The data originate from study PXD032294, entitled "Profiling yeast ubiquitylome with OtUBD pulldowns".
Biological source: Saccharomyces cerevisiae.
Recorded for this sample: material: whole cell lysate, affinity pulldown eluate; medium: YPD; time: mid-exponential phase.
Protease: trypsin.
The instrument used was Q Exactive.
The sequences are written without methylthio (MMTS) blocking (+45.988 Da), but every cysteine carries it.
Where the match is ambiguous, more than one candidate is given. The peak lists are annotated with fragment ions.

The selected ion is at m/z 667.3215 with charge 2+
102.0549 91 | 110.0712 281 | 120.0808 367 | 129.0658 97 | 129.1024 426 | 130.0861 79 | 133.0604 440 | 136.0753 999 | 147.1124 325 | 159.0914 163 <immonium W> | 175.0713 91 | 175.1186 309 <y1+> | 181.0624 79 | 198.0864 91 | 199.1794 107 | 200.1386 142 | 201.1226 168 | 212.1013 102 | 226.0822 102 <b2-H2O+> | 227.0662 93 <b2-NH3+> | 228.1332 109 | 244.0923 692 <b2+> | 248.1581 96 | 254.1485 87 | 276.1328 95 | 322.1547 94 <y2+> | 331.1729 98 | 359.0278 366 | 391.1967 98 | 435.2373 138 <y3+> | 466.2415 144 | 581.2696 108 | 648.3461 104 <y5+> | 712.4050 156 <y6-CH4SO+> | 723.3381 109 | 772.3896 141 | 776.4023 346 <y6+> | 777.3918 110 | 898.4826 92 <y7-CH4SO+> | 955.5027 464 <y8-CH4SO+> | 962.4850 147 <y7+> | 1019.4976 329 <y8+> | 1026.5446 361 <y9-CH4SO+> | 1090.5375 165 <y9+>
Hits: {"DQAGWQNVLM[+15.9949]R": "almost certain, 99%"}
Modified residues: oxidation on M10 | Chemical formula: C56H88N18O18S | Share of listed intensity explained: 41% | Protein: Saccharopine dehydrogenase [NAD(+), L-lysine-forming] (LYS1, P38998) | Taxon: Saccharomyces cerevisiae | Measured neutral mass: 1332.628 Da | Residues the ladder does not order: D1-Q2, N7-V8